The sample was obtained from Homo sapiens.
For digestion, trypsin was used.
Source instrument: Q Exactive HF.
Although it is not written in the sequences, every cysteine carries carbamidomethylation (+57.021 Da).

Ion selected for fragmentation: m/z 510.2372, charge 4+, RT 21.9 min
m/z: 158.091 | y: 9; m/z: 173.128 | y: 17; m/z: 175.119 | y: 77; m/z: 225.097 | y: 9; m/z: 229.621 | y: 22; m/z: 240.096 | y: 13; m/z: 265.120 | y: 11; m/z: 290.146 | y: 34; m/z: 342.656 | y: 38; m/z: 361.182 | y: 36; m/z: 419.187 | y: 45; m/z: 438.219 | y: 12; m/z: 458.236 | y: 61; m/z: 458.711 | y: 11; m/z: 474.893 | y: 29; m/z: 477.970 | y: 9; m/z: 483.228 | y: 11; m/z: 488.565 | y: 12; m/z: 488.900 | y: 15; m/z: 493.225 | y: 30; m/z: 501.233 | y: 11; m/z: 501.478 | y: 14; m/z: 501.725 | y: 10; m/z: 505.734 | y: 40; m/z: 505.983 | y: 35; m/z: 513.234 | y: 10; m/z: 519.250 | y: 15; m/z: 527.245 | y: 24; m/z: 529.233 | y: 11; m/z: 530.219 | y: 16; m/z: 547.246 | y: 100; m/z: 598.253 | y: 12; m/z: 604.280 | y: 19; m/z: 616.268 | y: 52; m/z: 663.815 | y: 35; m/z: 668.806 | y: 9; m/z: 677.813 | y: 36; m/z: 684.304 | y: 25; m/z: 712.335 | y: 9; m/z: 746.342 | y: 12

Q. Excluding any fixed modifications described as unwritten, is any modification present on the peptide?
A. Nope.

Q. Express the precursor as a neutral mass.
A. (m/z − 1.00728) × 4 = 2036.920 Da.

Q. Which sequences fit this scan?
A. EQSRDGSRHPGFHQEDR - 99%

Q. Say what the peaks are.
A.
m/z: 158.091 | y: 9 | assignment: y1-NH3; m/z: 173.128 | y: 17 | assignment: ?; m/z: 175.119 | y: 77 | assignment: y1; m/z: 225.097 | y: 9 | assignment: ?; m/z: 229.621 | y: 22 | assignment: ?; m/z: 240.096 | y: 13 | assignment: b2-H2O; m/z: 265.120 | y: 11 | assignment: y4-H2O²⁺; m/z: 290.146 | y: 34 | assignment: y2; m/z: 342.656 | y: 38 | assignment: y5²⁺; m/z: 361.182 | y: 36 | assignment: ?; m/z: 419.187 | y: 45 | assignment: y3; m/z: 438.219 | y: 12 | assignment: internal GSRH; m/z: 458.236 | y: 61 | assignment: ?; m/z: 458.711 | y: 11 | assignment: b8²⁺; m/z: 474.893 | y: 29 | assignment: y12³⁺; m/z: 477.970 | y: 9 | assignment: ?; m/z: 483.228 | y: 11 | assignment: b4-H2O; m/z: 488.565 | y: 12 | assignment: ?; m/z: 488.900 | y: 15 | assignment: ?; m/z: 493.225 | y: 30 | assignment: y8²⁺; m/z: 501.233 | y: 11 | assignment: ?; m/z: 501.478 | y: 14 | assignment: ?; m/z: 501.725 | y: 10 | assignment: ?; m/z: 505.734 | y: 40 | assignment: precursor-H2O⁴⁺; m/z: 505.983 | y: 35 | assignment: precursor-NH3⁴⁺; m/z: 513.234 | y: 10 | assignment: y13³⁺; m/z: 519.250 | y: 15 | assignment: ?; m/z: 527.245 | y: 24 | assignment: b9²⁺; m/z: 529.233 | y: 11 | assignment: y4-H2O; m/z: 530.219 | y: 16 | assignment: y4-NH3; m/z: 547.246 | y: 100 | assignment: y4; m/z: 598.253 | y: 12 | assignment: b5-H2O; m/z: 604.280 | y: 19 | assignment: b11²⁺; m/z: 616.268 | y: 52 | assignment: b5; m/z: 663.815 | y: 35 | assignment: ?; m/z: 668.806 | y: 9 | assignment: b12-H2O²⁺; m/z: 677.813 | y: 36 | assignment: b12²⁺; m/z: 684.304 | y: 25 | assignment: y5; m/z: 712.335 | y: 9 | assignment: ?; m/z: 746.342 | y: 12 | assignment: b13²⁺

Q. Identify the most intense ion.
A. m/z 547.246 is identified as y4, representing the last 4 residues (QEDR), charge 1+.

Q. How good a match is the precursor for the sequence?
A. Theoretical m/z = 510.2363, thus error = +1.8 ppm.